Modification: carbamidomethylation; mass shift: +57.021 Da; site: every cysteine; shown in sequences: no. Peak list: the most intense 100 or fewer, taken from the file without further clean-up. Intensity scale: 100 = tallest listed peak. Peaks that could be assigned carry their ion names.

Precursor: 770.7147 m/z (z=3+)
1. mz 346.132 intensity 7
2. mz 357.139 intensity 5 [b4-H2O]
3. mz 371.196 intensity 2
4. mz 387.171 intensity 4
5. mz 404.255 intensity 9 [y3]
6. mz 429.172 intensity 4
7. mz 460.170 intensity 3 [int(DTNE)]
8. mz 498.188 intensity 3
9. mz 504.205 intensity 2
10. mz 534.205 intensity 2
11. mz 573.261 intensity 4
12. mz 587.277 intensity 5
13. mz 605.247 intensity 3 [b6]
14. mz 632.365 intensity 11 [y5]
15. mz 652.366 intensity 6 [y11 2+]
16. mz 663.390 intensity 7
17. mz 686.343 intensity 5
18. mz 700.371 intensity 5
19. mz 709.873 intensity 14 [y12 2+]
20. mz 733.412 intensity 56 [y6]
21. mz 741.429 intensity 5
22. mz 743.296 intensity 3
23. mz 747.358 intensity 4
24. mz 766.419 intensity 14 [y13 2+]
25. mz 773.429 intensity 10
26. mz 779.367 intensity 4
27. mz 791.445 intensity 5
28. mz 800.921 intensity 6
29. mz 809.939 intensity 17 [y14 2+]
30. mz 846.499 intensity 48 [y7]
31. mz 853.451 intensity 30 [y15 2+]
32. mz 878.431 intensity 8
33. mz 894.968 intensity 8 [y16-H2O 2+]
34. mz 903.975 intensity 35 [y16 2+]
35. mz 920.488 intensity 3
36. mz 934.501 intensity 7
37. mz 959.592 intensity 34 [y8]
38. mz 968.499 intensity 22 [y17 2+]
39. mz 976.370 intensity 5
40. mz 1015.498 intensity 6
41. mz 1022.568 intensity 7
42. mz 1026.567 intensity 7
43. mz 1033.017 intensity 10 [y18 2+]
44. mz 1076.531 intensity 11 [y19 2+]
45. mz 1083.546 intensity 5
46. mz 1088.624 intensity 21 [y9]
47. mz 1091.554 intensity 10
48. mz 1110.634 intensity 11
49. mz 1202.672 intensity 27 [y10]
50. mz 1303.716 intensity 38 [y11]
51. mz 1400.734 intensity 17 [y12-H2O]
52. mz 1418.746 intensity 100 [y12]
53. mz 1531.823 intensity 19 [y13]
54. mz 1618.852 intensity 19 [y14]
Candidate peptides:
1) ASSEETSSIDTNELITDLKEK (99%)
Formula: C95H160N24O42
Calculated monoisotopic mass: 2309.1122 Da
Mass error: +4.4 ppm
Intensity explained: 78%
Bond coverage: 16 of 20
Residues the ladder does not order: A1-S2, D17-L18, K19-K21

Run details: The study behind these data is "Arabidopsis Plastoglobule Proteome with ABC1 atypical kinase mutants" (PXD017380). The sample was obtained from Arabidopsis thaliana. Conditions of this sample: strain: Col-0; time: 2.5 weeks growth; medium: soil, 16 hour photoperiod. Protein cleavage by trypsin. The peptides were measured on Q Exactive.